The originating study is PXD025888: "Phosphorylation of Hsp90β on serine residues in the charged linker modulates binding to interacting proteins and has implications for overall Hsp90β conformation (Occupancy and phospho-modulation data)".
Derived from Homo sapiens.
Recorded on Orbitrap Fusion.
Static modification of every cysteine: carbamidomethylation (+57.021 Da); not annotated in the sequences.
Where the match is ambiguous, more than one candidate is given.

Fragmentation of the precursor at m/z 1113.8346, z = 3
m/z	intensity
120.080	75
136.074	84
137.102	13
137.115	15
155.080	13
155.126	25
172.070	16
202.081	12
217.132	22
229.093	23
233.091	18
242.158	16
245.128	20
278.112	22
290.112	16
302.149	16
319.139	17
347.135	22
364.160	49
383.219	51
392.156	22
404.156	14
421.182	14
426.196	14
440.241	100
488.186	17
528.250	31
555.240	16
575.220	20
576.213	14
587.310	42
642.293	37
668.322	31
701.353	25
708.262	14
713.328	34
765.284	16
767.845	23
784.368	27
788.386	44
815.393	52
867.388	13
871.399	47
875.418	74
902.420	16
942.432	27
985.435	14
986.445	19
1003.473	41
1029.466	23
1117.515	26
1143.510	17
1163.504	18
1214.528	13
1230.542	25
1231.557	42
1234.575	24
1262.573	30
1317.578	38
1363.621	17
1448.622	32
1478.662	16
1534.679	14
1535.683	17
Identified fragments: 155.126 y1; 242.158 y2; 528.250 y5; 642.293 y6; 713.328 y7; 784.368 y8; 871.399 y9; 942.432 y10; 1029.466 y11; 1143.510 y12; 1230.542 y13; 1317.578 y14; 1448.622 y15; 426.196 b4; 555.240 b5; 668.322 b6; 815.393 b7; 902.420 b8; 1003.473 b9; 1163.504 b10; 1262.573 b11; 1363.621 b12; 1534.679 b14; 767.845 b14(2+); 137.115 y1-H2O; 986.445 b9-NH3; 1234.575 a11; 155.080 int(GP); 172.070 int(NG); 202.081 int(SN); 217.132 int(PF-CO); 245.128 int(PF); 302.149 int(GPF); 120.080 Imm-F; 1535.683 b14+i
Rank 1: R(+10.01)GSDELFSTCVTNGPFIMSSNSASAANGNDSK(+8.01)
Match probability: 99%
Close rivals: none found
Mods: a heavy SILAC label on R1 and a heavy SILAC label on K32 | Calculated monoisotopic mass: 3338.4899 Da | Bond coverage: 23 of 31 | Protein's organism: Homo sapiens